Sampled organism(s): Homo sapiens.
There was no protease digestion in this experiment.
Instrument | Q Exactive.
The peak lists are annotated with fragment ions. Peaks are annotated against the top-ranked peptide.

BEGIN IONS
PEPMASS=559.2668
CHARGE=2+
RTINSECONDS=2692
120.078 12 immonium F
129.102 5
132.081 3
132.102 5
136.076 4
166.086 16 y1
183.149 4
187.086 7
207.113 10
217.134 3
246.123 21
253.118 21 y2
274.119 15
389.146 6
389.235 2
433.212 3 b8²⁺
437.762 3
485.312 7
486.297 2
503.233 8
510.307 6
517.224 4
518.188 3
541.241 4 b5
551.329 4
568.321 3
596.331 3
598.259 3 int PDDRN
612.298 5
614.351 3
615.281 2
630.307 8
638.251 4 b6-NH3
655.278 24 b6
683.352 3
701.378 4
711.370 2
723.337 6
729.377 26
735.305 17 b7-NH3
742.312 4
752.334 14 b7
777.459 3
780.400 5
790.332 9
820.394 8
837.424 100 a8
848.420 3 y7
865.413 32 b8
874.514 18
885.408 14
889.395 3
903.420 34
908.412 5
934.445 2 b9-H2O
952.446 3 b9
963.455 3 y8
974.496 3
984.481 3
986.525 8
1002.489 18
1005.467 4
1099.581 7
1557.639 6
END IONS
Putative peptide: GPDDRNPISF - near certain, 99%
Modifications: none | Formula: C48H72N14O17 | Explained intensity: 43% | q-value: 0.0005 | Source protein: Regulator of MON1-CCZ1 complex (RMC1, Q96DM3) | Residues: 50-59 | Measured neutral mass: 1116.519 Da | Residues the ladder does not order: G1-P2, D4-R5